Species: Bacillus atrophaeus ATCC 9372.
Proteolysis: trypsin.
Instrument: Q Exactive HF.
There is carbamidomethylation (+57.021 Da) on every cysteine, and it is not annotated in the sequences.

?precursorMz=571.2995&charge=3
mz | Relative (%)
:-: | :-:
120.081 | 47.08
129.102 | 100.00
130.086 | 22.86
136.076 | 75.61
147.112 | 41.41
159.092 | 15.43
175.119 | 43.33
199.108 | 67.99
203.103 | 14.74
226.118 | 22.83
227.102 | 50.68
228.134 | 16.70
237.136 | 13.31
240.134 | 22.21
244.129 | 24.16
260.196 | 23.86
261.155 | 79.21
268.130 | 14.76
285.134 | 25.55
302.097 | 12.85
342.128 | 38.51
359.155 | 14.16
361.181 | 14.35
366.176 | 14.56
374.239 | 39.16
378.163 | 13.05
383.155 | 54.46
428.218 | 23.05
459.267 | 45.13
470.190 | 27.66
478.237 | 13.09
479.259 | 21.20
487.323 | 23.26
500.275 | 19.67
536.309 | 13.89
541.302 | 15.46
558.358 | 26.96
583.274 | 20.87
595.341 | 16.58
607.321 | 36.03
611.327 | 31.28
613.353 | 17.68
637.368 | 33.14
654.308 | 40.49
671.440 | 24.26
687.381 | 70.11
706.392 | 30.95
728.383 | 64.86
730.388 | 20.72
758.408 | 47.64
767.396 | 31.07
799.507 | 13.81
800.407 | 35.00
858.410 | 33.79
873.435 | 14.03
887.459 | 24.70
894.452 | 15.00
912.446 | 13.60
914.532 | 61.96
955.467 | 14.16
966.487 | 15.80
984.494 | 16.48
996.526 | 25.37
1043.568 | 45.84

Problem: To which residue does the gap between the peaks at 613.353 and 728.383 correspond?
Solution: Here the gap is 115.030, a match for aspartate (D) with its residue mass of 115.027.

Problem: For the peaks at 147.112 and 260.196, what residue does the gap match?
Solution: The gap comes to 113.084. The residue that fits is leucine or isoleucine (L/I), residue mass 113.084.

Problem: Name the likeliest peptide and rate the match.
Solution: KLEEIDPSYTFEIK, 99%

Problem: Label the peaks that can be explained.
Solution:
120.081  immonium F
129.102  y1-H2O
130.086  y1-NH3
136.076  immonium Y
147.112  y1
260.196  y2
378.163  internal-TFE
500.275  b4
536.309  y4
595.341  b5-H2O
613.353  b5
728.383  b6
800.407  y6
887.459  y7
894.452  b8-H2O
966.487  y8-H2O
984.494  y8

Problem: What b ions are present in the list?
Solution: b4, b5 and b6.

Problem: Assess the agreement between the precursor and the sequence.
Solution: The mass error is +2.9 ppm, as the calculated m/z is 571.2978.

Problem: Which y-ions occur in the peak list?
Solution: y1, y2, y4, y6, y7 and y8.